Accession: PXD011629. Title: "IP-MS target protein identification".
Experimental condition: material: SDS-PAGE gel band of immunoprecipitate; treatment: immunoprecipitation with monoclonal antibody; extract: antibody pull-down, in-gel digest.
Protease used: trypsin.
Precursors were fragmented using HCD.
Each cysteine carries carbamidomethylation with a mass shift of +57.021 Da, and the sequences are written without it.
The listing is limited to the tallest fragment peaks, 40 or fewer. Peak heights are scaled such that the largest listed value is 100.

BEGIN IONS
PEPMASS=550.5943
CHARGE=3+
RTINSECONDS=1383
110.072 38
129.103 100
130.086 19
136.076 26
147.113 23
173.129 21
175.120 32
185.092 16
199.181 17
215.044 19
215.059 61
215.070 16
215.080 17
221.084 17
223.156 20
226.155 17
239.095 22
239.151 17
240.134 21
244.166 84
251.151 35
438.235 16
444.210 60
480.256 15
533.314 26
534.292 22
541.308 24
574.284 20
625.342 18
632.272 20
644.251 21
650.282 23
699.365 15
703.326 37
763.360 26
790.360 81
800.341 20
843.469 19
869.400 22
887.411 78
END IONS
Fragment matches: {"y1 +K": 147.11, "y2 +P": 244.17, "y5 +SNE": 574.28, "y6 +E": 703.33, "y7 +S": 790.36, "y8 +P": 887.41, "y8++": 444.21, "b6": 650.28, "b7 +L": 763.36, "y1-H2O": 129.10, "y1-NH3": 130.09, "y2-H2O": 226.16, "y8-H2O": 869.40, "b6-H2O": 632.27, "b7-CH4SO": 699.37, "PS internal": 185.09, "PSESNE internal": 644.25}
Peptide matches: {"TKDM[Oxidation]ASLPSESNEPK": "99%"}
Calculated mass: 1648.7614 Da; Precursor error: -0.2 ppm; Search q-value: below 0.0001; Protein match: SEC23-interacting protein (SEC23IP, Q9Y6Y8); Precursor neutral mass: 1648.761 Da; Residues whose order the peaks leave open: T1-S6, S11-E13